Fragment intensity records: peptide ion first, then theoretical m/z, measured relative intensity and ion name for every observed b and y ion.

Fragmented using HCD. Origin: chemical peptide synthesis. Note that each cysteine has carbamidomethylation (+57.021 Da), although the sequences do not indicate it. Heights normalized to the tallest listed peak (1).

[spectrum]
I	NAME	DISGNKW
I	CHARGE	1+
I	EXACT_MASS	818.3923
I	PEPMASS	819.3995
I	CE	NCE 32
229.118=0.330 (b2)
333.192=1.000 (y2)
373.172=0.200 (b4)
504.257=0.220 (y4)
591.289=0.620 (y5)
615.310=0.170 (b6)
704.373=0.230 (y6)

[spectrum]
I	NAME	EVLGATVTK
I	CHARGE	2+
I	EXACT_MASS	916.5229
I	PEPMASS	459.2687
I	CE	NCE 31
147.113=0.050 (y1)
229.118=0.160 (b2)
248.160=0.220 (y2)
345.213=0.080 (y7++)
347.229=0.080 (y3)
448.277=0.150 (y4)
519.314=0.140 (y5)
576.335=1.000 (y6)
689.419=0.550 (y7)
788.488=0.010 (y8)

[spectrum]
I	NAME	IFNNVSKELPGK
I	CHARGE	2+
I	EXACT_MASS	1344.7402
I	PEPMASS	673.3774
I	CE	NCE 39
147.113=0.160 (y1)
204.134=0.240 (y2)
261.160=0.180 (b2)
301.187=1.000 (y3)
375.203=0.070 (b3)
379.724=0.020 (y7++)
414.271=0.180 (y4)
429.258=0.020 (y8++)
486.280=0.020 (y9++)
489.246=0.080 (b4)
543.314=0.160 (y5)
588.314=0.050 (b5)
616.835=0.050 (y11++)
758.441=0.230 (y7)
857.509=0.080 (y8)
932.484=0.130 (b8)
971.552=0.050 (y9)
1045.568=0.030 (b9)
1085.595=0.060 (y10)

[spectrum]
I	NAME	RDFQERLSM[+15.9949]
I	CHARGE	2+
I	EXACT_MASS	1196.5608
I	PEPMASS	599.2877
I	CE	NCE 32
166.053=0.375 (y1)
253.085=0.500 (y2)
272.135=0.667 (b2)
338.656=0.042 (b5++)
366.169=0.083 (y3)
416.707=0.833 (b6++)
419.204=0.167 (b3)
473.249=0.250 (b7++)
516.765=1.000 (b8++)
522.270=0.208 (y4)
547.262=0.417 (b4)
651.313=0.042 (y5)
676.305=0.542 (b5)
779.372=0.083 (y6)
926.440=0.250 (y7)
1032.522=0.042 (b8)
1041.467=0.167 (y8)

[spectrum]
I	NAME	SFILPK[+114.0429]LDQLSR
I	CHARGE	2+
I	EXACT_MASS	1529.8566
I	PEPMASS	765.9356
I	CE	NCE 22
175.119=0.010 (y1)
235.108=0.130 (b2)
262.151=0.030 (y2)
348.192=0.590 (b3)
375.235=0.020 (y3)
461.276=0.260 (b4)
503.294=0.040 (y4)
535.801=0.930 (y8++)
558.329=0.010 (b5)
592.343=0.610 (y9++)
618.321=0.050 (y5)
648.885=0.160 (y10++)
722.420=0.010 (y11++)
731.405=0.040 (y6)
800.466=0.020 (b6)
913.551=0.030 (b7)
973.543=0.030 (y7)
1028.578=0.020 (b8)
1070.595=1.000 (y8)
1183.679=0.170 (y9)
1269.720=0.020 (b10)
1296.763=0.020 (y10)

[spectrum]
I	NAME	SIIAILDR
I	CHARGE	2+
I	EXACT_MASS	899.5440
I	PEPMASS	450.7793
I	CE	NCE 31
175.119=0.290 (y1)
201.123=0.390 (b2)
290.146=0.050 (y2)
314.207=0.100 (b3)
385.245=0.040 (b4)
403.230=0.190 (y3)
516.314=0.440 (y4)
587.351=0.880 (y5)
700.435=1.000 (y6)

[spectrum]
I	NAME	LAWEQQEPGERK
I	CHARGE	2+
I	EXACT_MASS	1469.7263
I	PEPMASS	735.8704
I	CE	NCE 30
147.113=0.030 (y1)
185.128=0.110 (b2)
303.214=0.110 (y2)
371.208=0.140 (b3)
432.257=0.030 (y3)
486.249=0.050 (y8++)
500.250=0.140 (b4)
550.770=0.140 (y9++)
586.331=1.000 (y5)
628.309=0.100 (b5)
643.810=0.710 (y10++)
679.328=0.420 (y11++)
715.373=0.420 (y6)
843.432=0.470 (y7)
885.410=0.050 (b7)
971.490=0.560 (y8)
1100.533=0.450 (y9)
1286.612=0.180 (y10)

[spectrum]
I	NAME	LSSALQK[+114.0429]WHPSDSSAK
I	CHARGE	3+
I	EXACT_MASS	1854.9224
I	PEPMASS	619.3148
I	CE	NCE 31
147.113=0.160 (y1)
201.123=0.300 (b2)
218.150=0.070 (y2)
288.155=0.030 (b3)
305.182=0.040 (y3)
346.167=0.060 (y7++)
359.193=0.110 (b4)
392.214=0.210 (y4)
414.696=0.050 (y8++)
472.277=0.020 (b5)
507.241=0.030 (y5)
507.736=0.070 (y9++)
583.309=0.020 (b9++)
594.273=0.090 (y6)
628.805=0.380 (y10++)
691.326=0.920 (y7)
692.834=0.340 (y11++)
732.865=0.030 (b12++)
749.376=0.570 (y12++)
776.381=0.040 (b13++)
784.894=0.320 (y13++)
819.897=0.050 (b14++)
828.410=1.000 (y14++)
871.926=0.680 (y15++)
1014.464=0.220 (y9)
1256.602=0.080 (y10)
1384.660=0.030 (y11)

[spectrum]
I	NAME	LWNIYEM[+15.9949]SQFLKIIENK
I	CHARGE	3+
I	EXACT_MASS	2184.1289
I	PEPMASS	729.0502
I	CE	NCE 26
147.113=0.034 (y1)
261.156=0.124 (y2)
300.171=0.427 (b2)
390.198=0.067 (y3)
414.214=0.315 (b3)
502.811=0.022 (y8++)
503.282=0.079 (y4)
527.298=0.079 (b4)
610.356=0.011 (y10++)
616.366=0.045 (y5)
683.874=0.067 (y11++)
690.361=0.011 (b5)
744.461=0.056 (y6)
748.395=0.169 (y12++)
829.927=0.730 (y13++)
857.545=0.022 (y7)
886.469=0.270 (y14++)
943.490=1.000 (y15++)
1004.614=0.022 (y8)
1036.530=0.090 (y16++)
1219.704=0.022 (y10)
1495.782=0.022 (y12)

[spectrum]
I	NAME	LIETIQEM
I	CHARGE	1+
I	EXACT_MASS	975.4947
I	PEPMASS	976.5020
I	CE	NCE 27
150.058=0.240 (y1)
227.175=0.533 (b2)
279.101=0.067 (y2)
356.218=0.333 (b3)
407.159=0.467 (y3)
457.266=1.000 (b4)
520.244=0.093 (y4)
570.350=0.347 (b5)
621.291=0.093 (y5)
698.408=0.240 (b6)
750.334=0.067 (y6)
827.451=0.253 (b7)